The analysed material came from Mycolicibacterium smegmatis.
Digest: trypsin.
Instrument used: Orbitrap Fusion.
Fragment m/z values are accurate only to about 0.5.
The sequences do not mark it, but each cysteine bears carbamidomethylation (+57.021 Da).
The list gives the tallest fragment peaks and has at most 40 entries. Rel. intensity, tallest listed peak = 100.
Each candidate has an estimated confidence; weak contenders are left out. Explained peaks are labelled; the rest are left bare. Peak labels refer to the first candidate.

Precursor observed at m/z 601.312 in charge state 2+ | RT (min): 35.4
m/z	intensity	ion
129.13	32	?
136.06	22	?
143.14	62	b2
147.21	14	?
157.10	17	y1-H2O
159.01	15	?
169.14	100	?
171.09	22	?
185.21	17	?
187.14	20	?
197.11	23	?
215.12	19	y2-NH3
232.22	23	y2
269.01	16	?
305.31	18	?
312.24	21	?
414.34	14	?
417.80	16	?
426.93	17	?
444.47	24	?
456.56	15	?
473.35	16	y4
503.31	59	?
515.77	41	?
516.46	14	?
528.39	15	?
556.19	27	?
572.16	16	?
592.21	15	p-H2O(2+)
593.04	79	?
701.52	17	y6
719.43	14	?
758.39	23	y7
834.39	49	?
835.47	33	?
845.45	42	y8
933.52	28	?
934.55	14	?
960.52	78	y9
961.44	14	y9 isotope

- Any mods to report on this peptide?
  No.

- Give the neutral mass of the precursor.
  1200.609 Da; that is (m/z − 1.00728) times 2.

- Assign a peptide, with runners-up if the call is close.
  {"AAVDSGVEQLGR": "confident"}

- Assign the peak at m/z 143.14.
  What appears at m/z 143.14 is b2, namely the first 2 residues (AA), charge 1+.

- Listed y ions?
  y2, y4, y6, y7, y8 and y9.